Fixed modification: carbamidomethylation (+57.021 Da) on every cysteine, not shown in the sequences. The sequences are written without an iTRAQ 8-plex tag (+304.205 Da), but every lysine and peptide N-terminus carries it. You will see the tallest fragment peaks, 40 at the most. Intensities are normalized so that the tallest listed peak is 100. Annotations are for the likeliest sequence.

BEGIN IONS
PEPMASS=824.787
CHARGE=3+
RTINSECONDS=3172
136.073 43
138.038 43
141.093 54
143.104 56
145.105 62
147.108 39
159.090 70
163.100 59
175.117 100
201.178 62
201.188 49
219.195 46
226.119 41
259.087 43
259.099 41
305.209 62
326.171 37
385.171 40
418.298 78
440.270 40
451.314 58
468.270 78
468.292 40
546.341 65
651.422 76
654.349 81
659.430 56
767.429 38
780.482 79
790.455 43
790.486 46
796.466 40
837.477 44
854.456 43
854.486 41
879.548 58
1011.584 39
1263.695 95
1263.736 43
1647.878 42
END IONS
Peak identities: y1 (175.12), y5 (651.42), y7 (879.55), y7++ (440.27), y11 (1263.70), b1 (468.27), b2 (654.35), b3 (767.43), b4 (854.46), int(PSEA) (385.17), Imm-Y (136.07), Imm-W (159.09), whole tag (305.21)
Match: YWLSVGAQPSEAVEHLLLR
Match confidence: high
Mods: only the fixed ones; Elemental formula: C107[13C]7H178N29[15N]O31; Share of listed intensity explained: 38%; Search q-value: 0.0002; Precursor neutral mass: 2471.339 Da; Residues whose order the peaks leave open: V5-Q8, P9-A12, V13-E14, H15-L18

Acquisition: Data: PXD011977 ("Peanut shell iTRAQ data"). The material is from Arachis hypogaea. Conditions of this sample: run type: fraction series; material: shell; extract: high-pH reversed-phase peptide fraction; itraq channels: mixed treatment conditions. Peptides were generated by digestion with trypsin. The experiment used TripleTOF 5600 as its mass spectrometer.